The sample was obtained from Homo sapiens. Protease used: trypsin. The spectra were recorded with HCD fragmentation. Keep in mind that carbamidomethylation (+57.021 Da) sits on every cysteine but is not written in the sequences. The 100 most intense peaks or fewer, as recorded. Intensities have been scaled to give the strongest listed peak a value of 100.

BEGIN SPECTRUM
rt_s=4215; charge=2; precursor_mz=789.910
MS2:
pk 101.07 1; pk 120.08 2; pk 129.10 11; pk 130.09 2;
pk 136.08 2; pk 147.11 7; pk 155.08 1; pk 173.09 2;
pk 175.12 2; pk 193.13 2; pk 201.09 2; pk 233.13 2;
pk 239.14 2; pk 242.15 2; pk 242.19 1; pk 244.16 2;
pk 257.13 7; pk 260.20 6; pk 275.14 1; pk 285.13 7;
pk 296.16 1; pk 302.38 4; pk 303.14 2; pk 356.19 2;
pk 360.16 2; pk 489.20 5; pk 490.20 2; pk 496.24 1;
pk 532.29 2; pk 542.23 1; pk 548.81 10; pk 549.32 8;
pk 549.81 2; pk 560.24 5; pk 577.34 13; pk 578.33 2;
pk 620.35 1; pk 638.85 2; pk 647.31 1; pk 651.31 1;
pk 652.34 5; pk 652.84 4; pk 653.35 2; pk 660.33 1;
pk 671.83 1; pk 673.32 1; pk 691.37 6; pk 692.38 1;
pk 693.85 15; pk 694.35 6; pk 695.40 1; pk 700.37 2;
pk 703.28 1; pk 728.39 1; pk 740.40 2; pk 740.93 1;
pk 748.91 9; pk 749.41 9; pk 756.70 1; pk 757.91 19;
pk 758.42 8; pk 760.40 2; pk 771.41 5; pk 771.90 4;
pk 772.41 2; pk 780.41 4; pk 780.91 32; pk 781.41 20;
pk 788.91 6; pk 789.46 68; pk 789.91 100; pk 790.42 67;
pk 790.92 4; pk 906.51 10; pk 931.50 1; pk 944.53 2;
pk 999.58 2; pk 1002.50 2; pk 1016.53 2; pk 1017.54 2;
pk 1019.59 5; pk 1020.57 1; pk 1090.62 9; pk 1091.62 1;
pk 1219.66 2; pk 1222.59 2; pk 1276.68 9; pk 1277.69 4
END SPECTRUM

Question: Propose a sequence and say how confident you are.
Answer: [Acetyl]-M[Oxidation]LGEALSKNPGYIK, probability 99%

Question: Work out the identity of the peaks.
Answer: y1-H2O = 129.10; y1-NH3 = 130.09; Y immonium = 136.08; y1 = 147.11; internal PG = 155.08; internal EA-CO = 173.09; internal EA = 201.09; b2-CH4SO = 239.14; y2-H2O = 242.19; y2 = 260.20; a2 = 275.14; b2-H2O = 285.13; b2 = 303.14; b3 = 360.16; b4 = 489.20; b4 M+1 = 490.20; b5-CH4SO = 496.24; b5-H2O = 542.23; b5 = 560.24; y5 = 577.34; y12²⁺ = 638.85; b12-H2O²⁺ = 651.31; b12²⁺ = 660.33; b6 = 673.32; y6 = 691.37; y6 M+1 = 692.38; y13²⁺ = 695.40; prec-CH4SO²⁺ = 757.91; prec-CH4SO²⁺ M+1 = 758.42; prec-H2O²⁺ = 780.91; prec-H2O²⁺ M+1 = 781.41; prec²⁺ = 789.91; prec²⁺ M+1 = 790.42; prec²⁺ M+2 = 790.92; y8 = 906.51; b9 = 1002.50; y9 = 1019.59; y10 = 1090.62; y10 M+1 = 1091.62; y11 = 1219.66; y12 = 1276.68; y12 M+1 = 1277.69